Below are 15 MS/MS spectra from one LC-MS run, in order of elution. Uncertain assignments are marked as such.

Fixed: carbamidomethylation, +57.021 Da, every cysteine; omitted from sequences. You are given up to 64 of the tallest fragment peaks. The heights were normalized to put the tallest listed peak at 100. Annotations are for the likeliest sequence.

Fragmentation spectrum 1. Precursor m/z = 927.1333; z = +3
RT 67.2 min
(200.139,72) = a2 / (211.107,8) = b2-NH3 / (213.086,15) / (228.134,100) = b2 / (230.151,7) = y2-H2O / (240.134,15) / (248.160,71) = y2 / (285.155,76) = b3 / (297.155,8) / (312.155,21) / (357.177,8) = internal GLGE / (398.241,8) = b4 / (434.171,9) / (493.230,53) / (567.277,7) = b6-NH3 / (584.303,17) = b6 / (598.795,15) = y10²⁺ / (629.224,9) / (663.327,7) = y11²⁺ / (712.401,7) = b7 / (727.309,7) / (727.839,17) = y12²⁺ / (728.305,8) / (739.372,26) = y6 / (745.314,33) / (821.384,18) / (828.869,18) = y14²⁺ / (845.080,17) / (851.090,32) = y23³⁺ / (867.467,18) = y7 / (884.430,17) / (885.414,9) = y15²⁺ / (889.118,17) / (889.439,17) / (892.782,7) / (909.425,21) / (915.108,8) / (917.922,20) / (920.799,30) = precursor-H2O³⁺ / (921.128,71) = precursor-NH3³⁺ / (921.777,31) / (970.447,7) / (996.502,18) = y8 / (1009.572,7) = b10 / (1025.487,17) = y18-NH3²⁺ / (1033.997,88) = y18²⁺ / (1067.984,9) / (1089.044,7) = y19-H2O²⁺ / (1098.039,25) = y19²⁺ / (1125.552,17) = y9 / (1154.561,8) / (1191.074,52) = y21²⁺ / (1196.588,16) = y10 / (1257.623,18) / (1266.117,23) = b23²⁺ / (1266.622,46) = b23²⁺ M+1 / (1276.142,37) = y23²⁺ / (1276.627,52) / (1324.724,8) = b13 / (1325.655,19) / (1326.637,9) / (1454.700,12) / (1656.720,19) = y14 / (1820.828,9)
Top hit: NLGLGEKPSLISDEEAEEKYRGDTK selected as M+1
Probability: 99%

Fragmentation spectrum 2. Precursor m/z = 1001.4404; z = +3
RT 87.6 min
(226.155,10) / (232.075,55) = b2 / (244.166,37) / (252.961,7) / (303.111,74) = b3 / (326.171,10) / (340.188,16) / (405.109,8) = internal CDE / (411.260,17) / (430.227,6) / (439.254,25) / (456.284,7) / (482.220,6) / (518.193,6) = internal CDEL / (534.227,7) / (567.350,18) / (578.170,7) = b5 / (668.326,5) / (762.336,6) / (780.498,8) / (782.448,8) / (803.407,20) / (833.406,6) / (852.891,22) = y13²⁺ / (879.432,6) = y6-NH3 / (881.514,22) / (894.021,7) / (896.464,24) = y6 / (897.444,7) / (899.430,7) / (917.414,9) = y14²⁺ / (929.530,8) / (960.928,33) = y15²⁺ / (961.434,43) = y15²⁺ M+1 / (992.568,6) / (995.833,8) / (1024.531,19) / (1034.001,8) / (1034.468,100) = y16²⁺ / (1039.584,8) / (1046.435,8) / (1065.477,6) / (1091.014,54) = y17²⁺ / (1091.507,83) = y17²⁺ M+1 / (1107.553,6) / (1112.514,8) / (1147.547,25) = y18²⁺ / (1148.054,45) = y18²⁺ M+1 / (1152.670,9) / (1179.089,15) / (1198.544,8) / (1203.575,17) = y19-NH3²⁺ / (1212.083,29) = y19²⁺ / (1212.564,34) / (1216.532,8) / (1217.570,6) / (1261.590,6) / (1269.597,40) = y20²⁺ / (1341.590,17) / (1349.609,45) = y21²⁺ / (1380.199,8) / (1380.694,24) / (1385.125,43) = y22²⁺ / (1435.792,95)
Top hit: CAACDELIFSETYTQAEDRNWHQR selected as M+2
Probability: 90%

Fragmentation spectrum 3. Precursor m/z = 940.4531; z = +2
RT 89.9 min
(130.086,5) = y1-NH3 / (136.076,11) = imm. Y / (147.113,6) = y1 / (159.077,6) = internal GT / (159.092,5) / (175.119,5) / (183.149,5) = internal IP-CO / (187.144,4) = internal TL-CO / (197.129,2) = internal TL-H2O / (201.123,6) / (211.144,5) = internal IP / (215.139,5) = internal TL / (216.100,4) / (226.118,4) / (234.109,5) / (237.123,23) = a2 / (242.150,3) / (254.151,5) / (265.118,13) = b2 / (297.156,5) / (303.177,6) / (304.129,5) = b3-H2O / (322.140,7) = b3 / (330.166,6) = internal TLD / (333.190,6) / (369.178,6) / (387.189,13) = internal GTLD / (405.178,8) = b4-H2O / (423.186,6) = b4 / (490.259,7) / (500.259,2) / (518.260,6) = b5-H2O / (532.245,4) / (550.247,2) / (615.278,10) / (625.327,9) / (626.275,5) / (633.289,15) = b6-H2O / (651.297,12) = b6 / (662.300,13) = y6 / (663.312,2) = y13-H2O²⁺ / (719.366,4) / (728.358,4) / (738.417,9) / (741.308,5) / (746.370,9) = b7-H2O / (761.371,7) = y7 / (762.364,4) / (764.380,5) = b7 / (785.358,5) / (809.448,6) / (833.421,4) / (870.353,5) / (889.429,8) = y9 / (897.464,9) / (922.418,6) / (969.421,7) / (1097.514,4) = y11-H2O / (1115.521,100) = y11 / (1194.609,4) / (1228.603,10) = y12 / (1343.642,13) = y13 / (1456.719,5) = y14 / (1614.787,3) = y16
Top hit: TYGTLDIPEGAVGDDEVK selected as M+1
Probability: 99%

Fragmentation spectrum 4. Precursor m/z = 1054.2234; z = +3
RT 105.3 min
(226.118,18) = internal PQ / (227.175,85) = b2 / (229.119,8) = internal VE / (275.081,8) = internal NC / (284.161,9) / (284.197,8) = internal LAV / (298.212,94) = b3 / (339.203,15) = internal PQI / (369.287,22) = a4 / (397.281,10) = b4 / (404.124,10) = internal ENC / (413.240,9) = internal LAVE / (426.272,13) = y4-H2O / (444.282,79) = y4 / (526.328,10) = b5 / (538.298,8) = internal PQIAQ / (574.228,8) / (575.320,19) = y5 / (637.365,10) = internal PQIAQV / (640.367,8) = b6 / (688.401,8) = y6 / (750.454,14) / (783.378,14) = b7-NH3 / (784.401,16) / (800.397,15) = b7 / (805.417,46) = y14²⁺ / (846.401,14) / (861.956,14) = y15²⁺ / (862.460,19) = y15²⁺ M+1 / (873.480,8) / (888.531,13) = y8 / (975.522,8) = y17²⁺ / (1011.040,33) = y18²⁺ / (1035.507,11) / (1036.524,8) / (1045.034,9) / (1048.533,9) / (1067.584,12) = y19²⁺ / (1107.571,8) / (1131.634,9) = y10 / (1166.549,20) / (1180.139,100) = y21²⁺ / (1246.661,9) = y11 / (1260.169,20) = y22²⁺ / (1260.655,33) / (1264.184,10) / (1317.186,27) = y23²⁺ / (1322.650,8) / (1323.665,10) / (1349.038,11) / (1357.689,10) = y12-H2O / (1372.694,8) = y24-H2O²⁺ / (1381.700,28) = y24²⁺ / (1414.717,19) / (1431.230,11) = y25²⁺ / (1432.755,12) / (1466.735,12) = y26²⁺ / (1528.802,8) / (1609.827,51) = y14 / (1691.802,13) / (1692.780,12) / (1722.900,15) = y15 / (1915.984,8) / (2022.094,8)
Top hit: LLAVENCPQIAQVLPHEDKDSILMPTVK selected as M+2
Probability: 99%

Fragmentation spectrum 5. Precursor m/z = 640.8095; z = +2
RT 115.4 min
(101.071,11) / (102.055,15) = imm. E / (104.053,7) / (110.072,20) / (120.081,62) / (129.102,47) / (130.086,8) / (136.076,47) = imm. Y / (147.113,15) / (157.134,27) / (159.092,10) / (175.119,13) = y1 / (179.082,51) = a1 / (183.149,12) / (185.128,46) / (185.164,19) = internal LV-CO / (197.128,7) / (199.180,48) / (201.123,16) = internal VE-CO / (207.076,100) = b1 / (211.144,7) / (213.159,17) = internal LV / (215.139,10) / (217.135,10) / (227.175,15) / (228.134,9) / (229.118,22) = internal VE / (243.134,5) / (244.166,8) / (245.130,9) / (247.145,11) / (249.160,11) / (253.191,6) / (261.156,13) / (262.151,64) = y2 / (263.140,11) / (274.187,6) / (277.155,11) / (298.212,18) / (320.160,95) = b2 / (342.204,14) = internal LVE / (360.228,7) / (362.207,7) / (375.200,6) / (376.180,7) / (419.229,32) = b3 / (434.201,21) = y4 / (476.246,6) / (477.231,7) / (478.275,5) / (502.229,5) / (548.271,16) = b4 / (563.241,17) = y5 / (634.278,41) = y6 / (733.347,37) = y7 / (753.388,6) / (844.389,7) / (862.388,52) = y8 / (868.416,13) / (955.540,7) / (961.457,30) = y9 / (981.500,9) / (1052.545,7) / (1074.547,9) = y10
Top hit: (carb)-YLVEVAEGDSR
Probability: 90%
Mass error: +0.0 ppm

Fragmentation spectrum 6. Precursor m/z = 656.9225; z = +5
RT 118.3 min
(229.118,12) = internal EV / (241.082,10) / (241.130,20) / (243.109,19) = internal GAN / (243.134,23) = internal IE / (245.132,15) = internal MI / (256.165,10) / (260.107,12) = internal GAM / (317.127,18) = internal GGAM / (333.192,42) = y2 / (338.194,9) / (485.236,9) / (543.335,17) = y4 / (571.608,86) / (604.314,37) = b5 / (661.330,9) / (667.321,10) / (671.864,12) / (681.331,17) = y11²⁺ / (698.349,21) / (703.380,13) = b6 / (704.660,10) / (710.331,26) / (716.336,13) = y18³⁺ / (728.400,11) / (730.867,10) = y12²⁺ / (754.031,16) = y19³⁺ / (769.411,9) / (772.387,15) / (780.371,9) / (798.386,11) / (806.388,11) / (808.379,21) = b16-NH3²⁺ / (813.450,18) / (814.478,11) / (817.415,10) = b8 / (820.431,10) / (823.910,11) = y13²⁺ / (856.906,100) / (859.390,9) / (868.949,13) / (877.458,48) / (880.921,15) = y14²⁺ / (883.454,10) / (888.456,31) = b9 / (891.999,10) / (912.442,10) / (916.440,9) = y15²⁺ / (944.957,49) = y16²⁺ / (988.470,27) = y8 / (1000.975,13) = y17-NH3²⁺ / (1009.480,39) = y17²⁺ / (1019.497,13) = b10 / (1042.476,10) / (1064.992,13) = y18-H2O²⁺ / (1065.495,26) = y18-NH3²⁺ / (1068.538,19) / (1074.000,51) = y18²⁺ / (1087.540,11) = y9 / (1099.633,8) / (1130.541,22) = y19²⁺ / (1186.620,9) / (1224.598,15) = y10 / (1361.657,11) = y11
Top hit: FKQAEVGGAMIEEGANWVHHVTDDNPIWK selected as M+2
Probability: 99%

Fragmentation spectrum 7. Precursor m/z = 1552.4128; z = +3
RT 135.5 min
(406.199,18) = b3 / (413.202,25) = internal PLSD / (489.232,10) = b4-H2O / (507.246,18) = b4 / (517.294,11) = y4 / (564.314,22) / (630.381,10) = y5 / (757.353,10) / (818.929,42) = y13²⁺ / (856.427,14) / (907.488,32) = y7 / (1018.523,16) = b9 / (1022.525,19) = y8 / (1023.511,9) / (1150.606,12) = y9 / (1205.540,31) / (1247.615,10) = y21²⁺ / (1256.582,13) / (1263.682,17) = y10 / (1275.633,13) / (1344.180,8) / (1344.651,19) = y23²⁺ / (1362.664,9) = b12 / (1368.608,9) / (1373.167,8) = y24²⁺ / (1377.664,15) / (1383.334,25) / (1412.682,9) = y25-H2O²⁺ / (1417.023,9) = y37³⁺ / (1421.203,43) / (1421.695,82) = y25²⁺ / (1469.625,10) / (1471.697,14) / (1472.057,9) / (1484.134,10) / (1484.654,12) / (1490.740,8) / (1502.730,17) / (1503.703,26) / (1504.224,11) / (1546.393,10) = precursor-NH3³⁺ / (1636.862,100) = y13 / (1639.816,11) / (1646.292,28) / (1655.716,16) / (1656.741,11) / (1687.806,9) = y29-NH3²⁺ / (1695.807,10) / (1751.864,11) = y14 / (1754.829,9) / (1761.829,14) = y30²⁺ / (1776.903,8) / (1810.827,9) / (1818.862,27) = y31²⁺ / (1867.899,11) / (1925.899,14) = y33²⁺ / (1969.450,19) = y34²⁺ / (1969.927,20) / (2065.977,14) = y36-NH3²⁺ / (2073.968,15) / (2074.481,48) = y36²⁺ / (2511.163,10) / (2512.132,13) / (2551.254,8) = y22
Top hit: LEYTPLSDVNMVWTYPGHGPQTMGN(deam)LDPFELKDNYLQEIK selected as M+1
Probability: 65%
Not ruled out: LEYTPLSDVNMVWTYPGHGPQ(deam)TMGNLDPFELKDNYLQEIK selected as M+1, 20%; LEYTPLSDVN(deam)MVWTYPGHGPQTMGNLDPFELKDNYLQEIK selected as M+1, 5%

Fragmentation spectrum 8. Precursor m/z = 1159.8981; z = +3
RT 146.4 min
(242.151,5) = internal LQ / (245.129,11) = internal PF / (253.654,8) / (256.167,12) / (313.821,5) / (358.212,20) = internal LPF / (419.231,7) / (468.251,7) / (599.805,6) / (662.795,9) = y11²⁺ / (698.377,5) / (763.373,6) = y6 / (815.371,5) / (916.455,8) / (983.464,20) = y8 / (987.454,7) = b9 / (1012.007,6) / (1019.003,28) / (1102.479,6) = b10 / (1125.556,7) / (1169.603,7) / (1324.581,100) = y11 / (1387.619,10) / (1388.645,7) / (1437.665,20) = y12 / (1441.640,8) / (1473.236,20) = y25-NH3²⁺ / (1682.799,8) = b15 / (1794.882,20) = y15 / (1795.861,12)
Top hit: SGQEITLEEDPELQLPFLLPEDGYSCEVIR selected as M+1
Probability: 60%

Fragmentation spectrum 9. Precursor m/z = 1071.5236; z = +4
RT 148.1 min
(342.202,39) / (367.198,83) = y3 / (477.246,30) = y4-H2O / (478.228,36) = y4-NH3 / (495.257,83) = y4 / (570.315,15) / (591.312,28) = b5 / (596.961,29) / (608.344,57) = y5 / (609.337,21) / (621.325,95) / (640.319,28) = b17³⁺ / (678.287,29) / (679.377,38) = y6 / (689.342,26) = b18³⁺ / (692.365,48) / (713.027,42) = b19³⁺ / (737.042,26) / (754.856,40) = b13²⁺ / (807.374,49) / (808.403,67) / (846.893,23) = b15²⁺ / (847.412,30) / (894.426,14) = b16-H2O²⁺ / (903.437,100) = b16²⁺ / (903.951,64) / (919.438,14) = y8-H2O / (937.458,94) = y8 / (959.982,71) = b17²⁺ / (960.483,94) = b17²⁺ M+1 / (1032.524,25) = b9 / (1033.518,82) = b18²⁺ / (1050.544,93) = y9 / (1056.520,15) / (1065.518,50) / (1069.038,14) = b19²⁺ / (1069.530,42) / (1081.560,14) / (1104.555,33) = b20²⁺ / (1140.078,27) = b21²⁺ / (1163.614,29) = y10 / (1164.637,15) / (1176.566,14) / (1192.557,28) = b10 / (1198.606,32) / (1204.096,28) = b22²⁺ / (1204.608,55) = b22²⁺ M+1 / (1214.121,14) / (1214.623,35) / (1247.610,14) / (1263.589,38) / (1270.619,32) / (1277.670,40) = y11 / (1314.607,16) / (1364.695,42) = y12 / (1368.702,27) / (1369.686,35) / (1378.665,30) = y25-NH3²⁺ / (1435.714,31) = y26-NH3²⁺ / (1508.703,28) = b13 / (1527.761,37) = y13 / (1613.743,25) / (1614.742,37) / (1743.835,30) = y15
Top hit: SIDKFKPTDCTTNPSLIFAAAQMSEYSNLLEEAIQYGK selected as M+2
Probability: 98%

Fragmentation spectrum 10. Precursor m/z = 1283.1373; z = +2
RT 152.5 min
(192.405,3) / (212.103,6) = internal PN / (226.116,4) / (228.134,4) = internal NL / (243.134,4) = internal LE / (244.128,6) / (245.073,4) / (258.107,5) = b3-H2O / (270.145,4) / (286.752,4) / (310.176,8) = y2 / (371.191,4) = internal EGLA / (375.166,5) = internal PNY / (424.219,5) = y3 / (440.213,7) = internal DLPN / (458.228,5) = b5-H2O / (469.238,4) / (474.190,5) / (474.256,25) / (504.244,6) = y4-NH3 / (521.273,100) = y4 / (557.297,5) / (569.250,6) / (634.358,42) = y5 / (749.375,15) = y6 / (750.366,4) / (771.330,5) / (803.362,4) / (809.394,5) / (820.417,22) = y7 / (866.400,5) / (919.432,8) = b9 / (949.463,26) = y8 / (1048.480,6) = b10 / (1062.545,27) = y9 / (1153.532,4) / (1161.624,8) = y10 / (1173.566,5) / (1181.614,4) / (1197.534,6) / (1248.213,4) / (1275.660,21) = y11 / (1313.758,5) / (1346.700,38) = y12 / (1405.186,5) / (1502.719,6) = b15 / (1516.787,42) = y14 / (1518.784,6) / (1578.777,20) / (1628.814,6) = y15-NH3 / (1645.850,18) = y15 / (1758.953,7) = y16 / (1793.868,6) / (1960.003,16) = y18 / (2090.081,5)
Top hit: STSSLESNLEGLANVLEADLPNYK selected as M+1
Probability: 99%

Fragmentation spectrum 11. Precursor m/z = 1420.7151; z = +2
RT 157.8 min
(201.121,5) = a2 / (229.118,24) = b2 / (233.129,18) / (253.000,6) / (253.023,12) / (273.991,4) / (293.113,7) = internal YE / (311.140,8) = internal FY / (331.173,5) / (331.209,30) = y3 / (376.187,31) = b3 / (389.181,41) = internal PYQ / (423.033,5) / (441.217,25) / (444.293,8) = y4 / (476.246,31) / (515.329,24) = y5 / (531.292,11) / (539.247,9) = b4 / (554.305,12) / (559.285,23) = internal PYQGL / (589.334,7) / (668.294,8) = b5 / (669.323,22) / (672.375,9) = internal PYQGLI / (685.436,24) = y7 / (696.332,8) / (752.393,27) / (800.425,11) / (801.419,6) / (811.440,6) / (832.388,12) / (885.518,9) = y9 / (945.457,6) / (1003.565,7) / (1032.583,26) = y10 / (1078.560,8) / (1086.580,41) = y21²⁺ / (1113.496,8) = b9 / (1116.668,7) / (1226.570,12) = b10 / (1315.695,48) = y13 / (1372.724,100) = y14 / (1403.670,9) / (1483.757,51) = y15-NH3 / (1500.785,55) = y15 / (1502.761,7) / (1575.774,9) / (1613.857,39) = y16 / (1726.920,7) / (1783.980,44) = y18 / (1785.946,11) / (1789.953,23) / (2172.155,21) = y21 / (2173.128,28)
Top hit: DLFYEPYQGLIQGPGEFAEGLALGVR selected as M+1
Probability: 99%

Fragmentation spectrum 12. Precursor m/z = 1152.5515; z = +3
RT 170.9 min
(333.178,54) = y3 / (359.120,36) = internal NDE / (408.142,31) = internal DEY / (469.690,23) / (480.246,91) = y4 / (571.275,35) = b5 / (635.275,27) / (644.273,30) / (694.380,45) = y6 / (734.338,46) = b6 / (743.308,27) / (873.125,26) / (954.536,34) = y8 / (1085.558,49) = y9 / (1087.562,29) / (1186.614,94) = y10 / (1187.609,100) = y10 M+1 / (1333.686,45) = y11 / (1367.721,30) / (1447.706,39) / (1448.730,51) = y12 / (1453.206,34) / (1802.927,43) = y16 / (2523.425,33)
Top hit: LVNDEYVEDM(ox)LNEASGPIN(deam)FTMFLTLFGEK selected as M+2
Probability: 65%
Not ruled out: LVNDEYVEDM(ox)LNEASGPINFTMFLTLFGEK selected as M+3, 20%
Deamidation and a 13C precursor both add about 1 Da.

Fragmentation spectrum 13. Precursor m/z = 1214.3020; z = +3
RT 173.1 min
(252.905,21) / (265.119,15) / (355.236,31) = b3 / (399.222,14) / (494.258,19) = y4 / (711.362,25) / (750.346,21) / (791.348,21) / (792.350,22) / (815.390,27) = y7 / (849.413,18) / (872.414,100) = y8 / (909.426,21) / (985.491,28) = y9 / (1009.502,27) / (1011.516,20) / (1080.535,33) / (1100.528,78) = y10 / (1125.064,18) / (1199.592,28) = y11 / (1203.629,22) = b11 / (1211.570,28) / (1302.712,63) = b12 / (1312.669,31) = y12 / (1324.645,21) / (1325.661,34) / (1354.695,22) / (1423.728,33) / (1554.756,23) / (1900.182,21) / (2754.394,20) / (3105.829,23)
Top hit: QILVPLSASMYVPGTLENVDTVLVDIGTGYFAEK selected as M+1
Probability: 85%

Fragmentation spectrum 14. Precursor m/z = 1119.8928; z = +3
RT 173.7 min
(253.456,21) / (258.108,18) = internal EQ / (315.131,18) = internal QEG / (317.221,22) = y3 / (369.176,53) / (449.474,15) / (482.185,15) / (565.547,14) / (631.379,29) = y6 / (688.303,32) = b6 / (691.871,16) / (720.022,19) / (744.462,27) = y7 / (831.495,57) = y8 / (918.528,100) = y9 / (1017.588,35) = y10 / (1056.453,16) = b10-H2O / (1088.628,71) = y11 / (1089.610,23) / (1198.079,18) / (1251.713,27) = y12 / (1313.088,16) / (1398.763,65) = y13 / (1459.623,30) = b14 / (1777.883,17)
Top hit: DAEQMLADSIQEGAPTSTIFYAVSSLSNLGLK selected as M+1
Probability: 90%

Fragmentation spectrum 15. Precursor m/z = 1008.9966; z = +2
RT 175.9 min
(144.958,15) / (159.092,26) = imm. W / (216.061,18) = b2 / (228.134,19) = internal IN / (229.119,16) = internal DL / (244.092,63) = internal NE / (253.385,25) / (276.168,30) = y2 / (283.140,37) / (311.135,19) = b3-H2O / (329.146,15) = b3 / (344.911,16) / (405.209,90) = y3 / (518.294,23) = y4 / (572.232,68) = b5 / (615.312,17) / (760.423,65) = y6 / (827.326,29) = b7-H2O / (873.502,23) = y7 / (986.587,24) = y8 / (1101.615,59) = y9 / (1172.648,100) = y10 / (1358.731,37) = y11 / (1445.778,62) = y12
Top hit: (carb)-DGINESWADLLELIETR
Probability: 80%

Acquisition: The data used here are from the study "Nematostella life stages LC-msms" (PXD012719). Sample organism: Nematostella vectensis. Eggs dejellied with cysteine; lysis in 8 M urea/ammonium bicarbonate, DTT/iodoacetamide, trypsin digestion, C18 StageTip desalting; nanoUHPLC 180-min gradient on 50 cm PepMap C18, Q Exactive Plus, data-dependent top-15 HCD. Cleaved with trypsin. Tandem mass spectra were obtained by HCD.